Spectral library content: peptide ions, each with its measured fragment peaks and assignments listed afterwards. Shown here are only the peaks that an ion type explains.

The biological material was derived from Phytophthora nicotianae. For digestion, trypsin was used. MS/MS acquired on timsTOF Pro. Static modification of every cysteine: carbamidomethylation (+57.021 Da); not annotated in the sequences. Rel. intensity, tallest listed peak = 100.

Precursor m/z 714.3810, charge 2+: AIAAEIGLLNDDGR
  256.169 (4%) <b3>
  272.126 (2%) <int. AAE>
  385.207 (3%) <int. IAAE>
  456.246 (16%) <b5>
  569.328 (11%) <b6>
  576.238 (16%) <y5>
  586.799 (2%) <y11²⁺>
  626.347 (5%) <b7>
  689.325 (27%) <y6>
  711.438 (2%) <a8>
  739.444 (10%) <b8>
  802.413 (13%) <y7>
  842.393 (2%) <y8-NH3>
  852.517 (2%) <b9>
  859.429 (100%) <y8>
  972.516 (40%) <y9>
  1083.552 (2%) <y10-H2O>
  1101.556 (23%) <y10>
  1172.594 (13%) <y11>
  1243.631 (11%) <y12>
Reliability: confident

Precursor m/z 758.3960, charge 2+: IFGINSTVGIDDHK
  318.184 (3%) <b3>
  431.270 (1%) <b4>
  514.228 (2%) <y4>
  545.309 (1%) <b5>
  627.309 (1%) <y5>
  684.332 (9%) <y6>
  733.381 (1%) <b7>
  783.402 (5%) <y7>
  832.463 (1%) <b8>
  884.451 (3%) <y8>
  971.482 (5%) <y9>
  1085.526 (12%) <y10>
  1198.605 (2%) <y11>
  1237.622 (2%) <y12-H2O>
  1255.632 (19%) <y12>
  1385.673 (2%) <y13-NH3>
  1402.703 (15%) <y13>
  1515.786 (100%) <parent>
Reliability: confident